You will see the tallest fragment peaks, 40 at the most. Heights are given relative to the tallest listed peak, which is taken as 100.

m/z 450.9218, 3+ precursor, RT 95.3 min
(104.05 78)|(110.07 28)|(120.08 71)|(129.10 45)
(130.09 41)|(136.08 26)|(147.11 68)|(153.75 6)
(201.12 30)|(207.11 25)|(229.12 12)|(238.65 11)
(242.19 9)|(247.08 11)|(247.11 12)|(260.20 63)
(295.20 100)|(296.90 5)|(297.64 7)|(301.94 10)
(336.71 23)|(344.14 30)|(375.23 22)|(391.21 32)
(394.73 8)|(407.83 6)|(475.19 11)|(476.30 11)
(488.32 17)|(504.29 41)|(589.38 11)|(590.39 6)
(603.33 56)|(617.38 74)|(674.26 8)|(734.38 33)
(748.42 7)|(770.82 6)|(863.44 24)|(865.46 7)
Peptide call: SFRLLMDIDLK
Certainty: confident
Other candidates: none
Mods: none; Calculated monoisotopic mass: 1349.7377 Da; Precursor mass error: +4.3 ppm; Backbone bonds with an ion: 8 of 10; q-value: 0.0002; Protein match: Intermembrane lipid transfer protein VPS13C (Vps13c, Q8BX70); Residues: 1748-1758; Protein's organism: Mus musculus; Measured neutral mass: 1349.744 Da
Fragment annotation: 104.05: Imm-M; 120.08: Imm-F; 129.10: y1-H2O+; 130.09: y1-NH3+; 147.11: y1+; 201.12: internal DI-CO; 207.11: a2+; 229.12: internal DI; 242.19: y2-H2O+; 247.08: internal MD; 260.20: y2+; 344.14: internal DID; 375.23: y3+; 391.21: b3+; 475.19: internal MDID; 488.32: y4+; 504.29: b4+; 603.33: y5+; 617.38: b5+; 734.38: y6+; 748.42: b6+; 863.44: b7+

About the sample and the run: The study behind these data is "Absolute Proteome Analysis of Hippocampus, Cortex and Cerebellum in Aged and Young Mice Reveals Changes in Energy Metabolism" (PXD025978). Taxonomy: Mus musculus. Sample details: strain: C57BL/10J; extract: SDS lysate, MED FASP LysC and trypsin digest. Proteolysis: trypsin. The spectra come from Q Exactive HF, and fragmentation was by HCD.